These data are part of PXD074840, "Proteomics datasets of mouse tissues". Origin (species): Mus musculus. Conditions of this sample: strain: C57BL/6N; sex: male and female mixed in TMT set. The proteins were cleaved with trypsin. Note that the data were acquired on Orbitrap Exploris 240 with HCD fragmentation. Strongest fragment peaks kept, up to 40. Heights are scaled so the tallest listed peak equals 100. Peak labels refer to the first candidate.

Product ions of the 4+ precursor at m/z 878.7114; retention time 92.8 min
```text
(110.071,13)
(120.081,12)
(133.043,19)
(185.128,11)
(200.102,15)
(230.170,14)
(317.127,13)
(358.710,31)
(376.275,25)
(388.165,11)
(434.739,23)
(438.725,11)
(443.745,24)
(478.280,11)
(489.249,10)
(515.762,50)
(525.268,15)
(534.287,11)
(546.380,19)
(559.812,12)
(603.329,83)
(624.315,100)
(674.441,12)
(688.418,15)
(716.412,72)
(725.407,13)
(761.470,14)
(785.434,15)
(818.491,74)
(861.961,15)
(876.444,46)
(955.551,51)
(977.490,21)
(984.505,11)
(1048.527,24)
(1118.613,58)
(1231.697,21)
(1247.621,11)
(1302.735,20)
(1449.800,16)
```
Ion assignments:
376.275 → y1 +K[TMT6plex]
546.380 → y3 +GL
674.441 → y4 +Q
761.470 → y5 +S
818.491 → y6 +G
955.551 → y7 +H
478.280 → y7++
1118.613 → y8 +Y
559.812 → y8++
1231.697 → y9 +I
1302.735 → y10 +A
1449.800 → y11 +F
725.407 → y11++
861.961 → y14++ +AAM
984.505 → y16++ +NM
603.329 → b4
716.412 → b5 +I
876.444 → b6 +C[Carbamidomethyl]
977.490 → b7 +T
1048.527 → b8 +A
1247.621 → b10 +QA
688.418 → a5
185.128 → int(AL)
200.102 → int(AQ)
317.127 → int(ANM)
388.165 → int(NIC[Carbamidomethyl])
110.071 → immonium H
120.081 → immonium F
133.043 → immonium C(cam)
230.170 → cleaved tag
Sequence: [TMT6plex]-ATSNIC[Carbamidomethyl]TAQALLANMAAMFAIYHGSQGLK[TMT6plex] (99%)
Monoisotopic mass: 3510.8191 Da | Share of listed intensity explained: 72% | Bonds covered: 18 of 28 | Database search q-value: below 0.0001 | Precursor neutral mass: 3510.816 Da | Order not shown by the fragments: A1-N4, Q9-A10, L11-A13, N14-M15, A16-M18, G27-L28